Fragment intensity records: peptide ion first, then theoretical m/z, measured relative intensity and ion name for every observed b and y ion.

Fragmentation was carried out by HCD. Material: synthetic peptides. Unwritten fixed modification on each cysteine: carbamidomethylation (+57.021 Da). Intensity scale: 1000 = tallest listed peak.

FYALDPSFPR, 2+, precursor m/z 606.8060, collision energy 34
175.119 (59) [y1] 272.172 (46) [y2] 302.166 (26) [y5 2+] 311.139 (265) [b2] 359.680 (4) [y6 2+]
382.176 (124) [b3] 419.240 (12) [y3] 506.272 (17) [y4] 603.325 (1000) [y5] 610.287 (3) [b5]
707.340 (4) [b6] 718.352 (114) [y6] 794.372 (11) [b7] 831.436 (106) [y7] 902.473 (315) [y8]
1065.536 (43) [y9]

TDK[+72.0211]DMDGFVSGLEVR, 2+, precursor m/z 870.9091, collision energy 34
175.119 (700) [y1] 217.082 (84) [b2] 274.187 (299) [y2] 403.230 (133) [y3] 417.198 (207) [b3]
532.225 (296) [b4] 573.336 (247) [y5] 660.367 (631) [y6] 663.265 (59) [b5] 759.436 (503) [y7]
906.504 (183) [y8] 963.526 (1000) [y9] 1078.553 (714) [y10] 1209.593 (497) [y11] 1324.620 (664) [y12]

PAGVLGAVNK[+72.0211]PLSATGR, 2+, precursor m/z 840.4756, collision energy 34
169.097 (179) [b2] 175.119 (220) [y1] 226.119 (495) [b3] 232.140 (36) [y2] 325.187 (536) [b4]
333.188 (63) [y3] 404.225 (39) [y4] 438.271 (132) [b5] 491.257 (65) [y5] 495.293 (54) [b6]
508.280 (19) [y9 2+] 566.330 (139) [b7] 665.398 (41) [b8] 701.394 (478) [y7] 779.441 (34) [b9]
901.510 (191) [y8] 979.557 (71) [b10] 1015.553 (484) [y9] 1114.621 (351) [y10] 1185.659 (201) [y11]
1242.680 (1000) [y12] 1355.764 (652) [y13] 1454.833 (30) [y14] 1511.854 (112) [y15] 1582.891 (38) [y16]

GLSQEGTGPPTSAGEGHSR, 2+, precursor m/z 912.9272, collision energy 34
171.113 (195) [b2] 175.119 (106) [y1] 258.145 (52) [b3] 262.151 (157) [y2] 386.203 (39) [b4]
399.210 (56) [y3] 456.231 (358) [y4] 499.736 (42) [y10 2+] 515.246 (52) [b5] 548.263 (353) [y11 2+]
572.267 (23) [b6] 576.773 (42) [y12 2+] 585.274 (61) [y5] 642.295 (258) [y6] 655.808 (17) [y14 2+]
673.315 (15) [b7] 713.333 (232) [y7] 730.337 (20) [b8] 782.355 (20) [b17 2+] 800.365 (225) [y8]
901.412 (121) [y9] 998.465 (457) [y10] 1095.518 (1000) [y11] 1152.539 (924) [y12] 1253.587 (234) [y13]
1310.608 (550) [y14] 1439.651 (214) [y15] 1567.710 (15) [y16] 1654.742 (29) [y17]

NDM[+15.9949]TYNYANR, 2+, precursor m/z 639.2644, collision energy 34
175.119 (305) [y1] 230.077 (266) [b2] 289.162 (171) [y2] 360.199 (399) [y3] 377.113 (209) [b3]
478.160 (46) [b4] 523.262 (500) [y4] 637.305 (891) [y5] 800.369 (1000) [y6] 901.416 (963) [y7]
1048.452 (129) [y8]

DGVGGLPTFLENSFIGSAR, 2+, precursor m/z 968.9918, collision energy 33
173.056 (21) [b2] 175.119 (58) [y1] 246.156 (21) [y2] 272.124 (34) [b3] 329.146 (13) [b4]
333.188 (24) [y3] 386.167 (90) [b5] 390.210 (140) [y4] 499.251 (43) [b6] 503.294 (59) [y5]
620.820 (7) [y11 2+] 650.362 (51) [y6] 719.870 (64) [y13 2+] 737.394 (67) [y7] 851.437 (155) [y8]
911.478 (31) [y18 2+] 980.480 (215) [y9] 1093.564 (190) [y10] 1240.632 (141) [y11] 1341.680 (86) [y12]
1438.733 (1000) [y13] 1551.817 (16) [y14] 1608.838 (16) [y15] 1665.859 (29) [y16]

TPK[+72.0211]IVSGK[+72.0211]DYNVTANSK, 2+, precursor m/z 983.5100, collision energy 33
147.113 (59) [y1] 199.108 (83) [b2] 234.145 (187) [y2] 348.188 (239) [y3] 399.224 (1000) [b3]
419.225 (262) [y4] 512.308 (703) [b4] 520.273 (622) [y5] 611.376 (213) [b5] 619.341 (154) [y6]
698.408 (59) [b6] 723.877 (27) [b12 2+] 733.384 (202) [y7] 755.430 (15) [b7] 896.447 (234) [y8]
932.986 (59) [y16 2+] 955.546 (23) [b8] 1011.474 (204) [y9] 1070.573 (85) [b9] 1211.590 (103) [y10]
1268.612 (325) [y11] 1347.679 (26) [b11] 1355.644 (761) [y12] 1446.747 (37) [b12] 1454.712 (568) [y13]
1567.796 (196) [y14] 1767.912 (54) [y15]